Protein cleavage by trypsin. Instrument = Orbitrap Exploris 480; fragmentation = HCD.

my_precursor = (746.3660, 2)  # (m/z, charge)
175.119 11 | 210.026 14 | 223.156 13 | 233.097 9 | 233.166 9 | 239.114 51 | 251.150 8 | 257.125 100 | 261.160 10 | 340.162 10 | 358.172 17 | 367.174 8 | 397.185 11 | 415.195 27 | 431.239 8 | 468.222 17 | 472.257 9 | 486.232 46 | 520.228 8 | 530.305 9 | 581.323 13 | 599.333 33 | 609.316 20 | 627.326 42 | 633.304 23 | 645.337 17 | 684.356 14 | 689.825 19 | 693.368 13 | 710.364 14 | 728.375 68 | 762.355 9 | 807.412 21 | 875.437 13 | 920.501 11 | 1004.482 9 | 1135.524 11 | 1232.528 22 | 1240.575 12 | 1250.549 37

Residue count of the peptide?
12 amino acid residues.

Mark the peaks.
520.228	y4
762.355	y6 +EL
875.437	y7 +L
1004.482	y8 +E
1135.524	y9 +M
1250.549	y10 +D
689.825	y11 2+ +K
1232.528	y10-H2O

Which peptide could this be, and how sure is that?
IKDMELELDEEK
Confidence: 0.99

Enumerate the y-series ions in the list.
y4, y6, y7, y8, y9, y10 and y11.

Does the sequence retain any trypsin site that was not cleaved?
1 altogether: after K2.

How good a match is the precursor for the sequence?
Calculated m/z: 746.3660; error: 0.0 ppm.

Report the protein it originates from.
Paramyosin (100174848, B3VTP0), residues 745 to 756; the same sequence is also encoded elsewhere (other genes: 1).